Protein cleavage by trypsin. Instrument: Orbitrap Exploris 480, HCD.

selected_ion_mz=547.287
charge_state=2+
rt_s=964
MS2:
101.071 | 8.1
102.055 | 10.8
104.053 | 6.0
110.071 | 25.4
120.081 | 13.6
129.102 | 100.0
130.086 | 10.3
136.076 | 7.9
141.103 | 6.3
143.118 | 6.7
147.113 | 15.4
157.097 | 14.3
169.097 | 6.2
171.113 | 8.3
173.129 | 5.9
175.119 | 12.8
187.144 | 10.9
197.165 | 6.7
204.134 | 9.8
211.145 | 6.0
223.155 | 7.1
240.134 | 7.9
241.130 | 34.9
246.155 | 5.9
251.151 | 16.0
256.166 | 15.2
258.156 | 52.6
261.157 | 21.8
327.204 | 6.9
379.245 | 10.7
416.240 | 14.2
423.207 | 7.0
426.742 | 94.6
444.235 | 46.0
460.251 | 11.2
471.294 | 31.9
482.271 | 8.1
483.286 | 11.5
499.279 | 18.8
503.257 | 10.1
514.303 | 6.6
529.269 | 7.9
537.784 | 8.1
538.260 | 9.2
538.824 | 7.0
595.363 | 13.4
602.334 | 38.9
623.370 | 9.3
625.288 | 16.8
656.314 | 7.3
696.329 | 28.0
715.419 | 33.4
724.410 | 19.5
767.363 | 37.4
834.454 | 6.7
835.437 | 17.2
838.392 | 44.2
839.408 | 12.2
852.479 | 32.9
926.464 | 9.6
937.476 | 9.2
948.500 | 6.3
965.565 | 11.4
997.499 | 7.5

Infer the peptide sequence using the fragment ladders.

The uncharged mass of the precursor at m/z 547.287 (2+) is 1092.559 Da.

y ions: C-terminus first, starting mass water plus a proton (19.018):
y1 175.119: +156.101 = R
y2 246.155: +71.036 = A
y4 538.260: +292.105 = a gap (could be E + Y, in either order)
y5 625.288: +87.028 = S
y6 696.329: +71.041 = A
y7 767.363: +71.034 = A
y8 838.392: +71.029 = A
y9 937.476: +99.084 = V
Last y ion to whole peptide (MH+): 156.09 = a gap (could be R, or G + V, in either order)

Reading from the N-terminal end, the b series starts at a proton (1.007):
b? 157.097: +156.090 = a gap (could be R, or G + V, in either order)
b? 256.166: +99.069 = V
b? 327.204: +71.038 = A

From these steps alone: [gap 156.090]VAAAS[gap 292.105]AR.

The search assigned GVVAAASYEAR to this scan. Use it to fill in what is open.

GV accounts for the 156.090 gap (calc. 156.090).
YE accounts for the 292.105 gap (calc. 292.106).
Peptide mass: 1092.556 Da (calculated).

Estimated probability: 0.99
Explained peaks: 175.119: y_1, 246.155: y_2, 538.260: y_4, 625.288: y_5, 696.329: y_6, 767.363: y_7, 838.392: y_8, 937.476: y_9, 157.097: b_2, 256.166: b_3, 327.204: b_4, 129.102: a_2, 102.055: Imm-E, 136.076: Imm-Y
Probable co-eluting peptide: KIHIMPIGGK, 2+, precursor 547.33. Ions: 147.113: y_1, 204.134: y_2, 261.157: y_3, 379.245: b_3, 471.294: y_5, 602.334: y_6, 623.370: b_5, 715.419: y_7, 852.479: y_8